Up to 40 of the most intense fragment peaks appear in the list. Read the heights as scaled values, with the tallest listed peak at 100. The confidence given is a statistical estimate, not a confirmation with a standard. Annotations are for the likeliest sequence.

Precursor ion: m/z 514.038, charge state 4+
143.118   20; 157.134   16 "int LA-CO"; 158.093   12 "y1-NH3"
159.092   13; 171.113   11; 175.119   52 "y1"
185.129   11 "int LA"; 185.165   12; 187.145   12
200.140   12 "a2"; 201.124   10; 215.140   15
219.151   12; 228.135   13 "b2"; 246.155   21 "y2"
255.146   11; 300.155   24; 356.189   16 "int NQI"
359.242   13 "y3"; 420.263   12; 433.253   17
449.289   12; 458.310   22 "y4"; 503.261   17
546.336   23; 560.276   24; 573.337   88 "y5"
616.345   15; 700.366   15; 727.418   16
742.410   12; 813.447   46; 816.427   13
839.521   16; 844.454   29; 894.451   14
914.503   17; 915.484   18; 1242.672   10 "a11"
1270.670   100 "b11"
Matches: {"LNQILAHH(cam)TGQPLDVIAR": "20%", "LNQILAH(cam)HTGQPLDVIAR": "20%"}
Same sequence; the site is what is uncertain.
Precursor neutral mass: 2052.123 Da

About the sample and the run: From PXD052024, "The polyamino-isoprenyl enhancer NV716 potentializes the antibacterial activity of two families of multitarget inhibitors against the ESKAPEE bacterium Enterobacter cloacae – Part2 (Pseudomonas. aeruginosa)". The sample originates from Pseudomonas aeruginosa BWHPSA046. Sample details: strain: PAO1; material: total cell lysate; extract: streptavidin enrichment of desthiobiotin-clicked proteins. For digestion, trypsin was used. Acquired on Q Exactive Plus. The peak lists were processed by MaxQuant, which moves fragments of known charge to their 1+ m/z.